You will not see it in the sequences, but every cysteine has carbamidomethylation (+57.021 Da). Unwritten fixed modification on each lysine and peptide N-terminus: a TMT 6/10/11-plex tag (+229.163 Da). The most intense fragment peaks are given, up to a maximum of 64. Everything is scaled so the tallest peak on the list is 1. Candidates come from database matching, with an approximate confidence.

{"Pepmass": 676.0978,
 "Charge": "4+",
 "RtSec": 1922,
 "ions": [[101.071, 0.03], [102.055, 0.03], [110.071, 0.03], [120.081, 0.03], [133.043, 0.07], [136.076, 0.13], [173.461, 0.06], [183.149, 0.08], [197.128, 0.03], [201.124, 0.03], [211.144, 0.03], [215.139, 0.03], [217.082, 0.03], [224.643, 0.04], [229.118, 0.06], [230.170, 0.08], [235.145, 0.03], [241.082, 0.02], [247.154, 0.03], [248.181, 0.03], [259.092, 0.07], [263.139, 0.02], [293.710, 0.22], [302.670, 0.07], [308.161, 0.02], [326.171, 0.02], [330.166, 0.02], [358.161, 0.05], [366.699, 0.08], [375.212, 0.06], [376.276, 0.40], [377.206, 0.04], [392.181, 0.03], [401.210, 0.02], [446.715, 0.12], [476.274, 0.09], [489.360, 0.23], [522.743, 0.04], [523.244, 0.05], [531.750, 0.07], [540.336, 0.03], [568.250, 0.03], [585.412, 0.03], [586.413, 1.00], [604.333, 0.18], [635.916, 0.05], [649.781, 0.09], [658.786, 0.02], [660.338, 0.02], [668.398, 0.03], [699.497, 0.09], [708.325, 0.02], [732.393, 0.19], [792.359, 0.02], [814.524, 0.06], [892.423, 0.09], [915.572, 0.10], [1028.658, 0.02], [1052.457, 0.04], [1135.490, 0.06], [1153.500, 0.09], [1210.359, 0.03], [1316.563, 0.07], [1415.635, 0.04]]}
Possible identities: {"M[+15.9949]VQQCCTYVEEITDLPIK": "secure"}
PTMs: oxidation on M1; Theoretical neutral mass: 2700.3578 Da; Error: +1.6 ppm; Share of listed intensity explained: 79%; Neutral mass: 2700.362 Da; Stretches of unproven order: none
What each peak is:
376.276	y1
489.360	y2
586.413	y3
293.710	y3++
699.497	y4
814.524	y5
915.572	y6
1028.658	y7
377.206	b1
476.274	b2
604.333	b3
732.393	b4
892.423	b5
1052.457	b6
1153.500	b7
1316.563	b8
1415.635	b9
540.336	b3-CH4SO
668.398	b4-CH4SO
1135.490	b7-H2O
183.149	internal-LP-CO
197.128	internal-IT-H2O
201.124	internal-VE-CO
211.144	internal-LP
215.139	internal-IT
217.082	internal-TD
229.118	internal-VE
235.145	internal-YV-CO
241.082	internal-EE-H2O
259.092	internal-EE
263.139	internal-YV
326.171	internal-DLP
330.166	internal-ITD
358.161	internal-VEE
392.181	internal-YVE
101.071	immonium Q
102.055	immonium E
133.043	immonium C(cam)
136.076	immonium Y
230.170	intact tag

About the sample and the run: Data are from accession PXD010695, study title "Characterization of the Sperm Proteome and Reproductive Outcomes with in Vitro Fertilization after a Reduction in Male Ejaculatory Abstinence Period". The sample was prepared from Homo sapiens. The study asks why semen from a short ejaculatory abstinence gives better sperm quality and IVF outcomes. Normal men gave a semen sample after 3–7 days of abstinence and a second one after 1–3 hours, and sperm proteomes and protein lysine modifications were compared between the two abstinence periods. The sample: material: sperm from semen; clinical group: normal. Protein cleavage by trypsin. MS2 spectra: HCD, acquired on Orbitrap Fusion.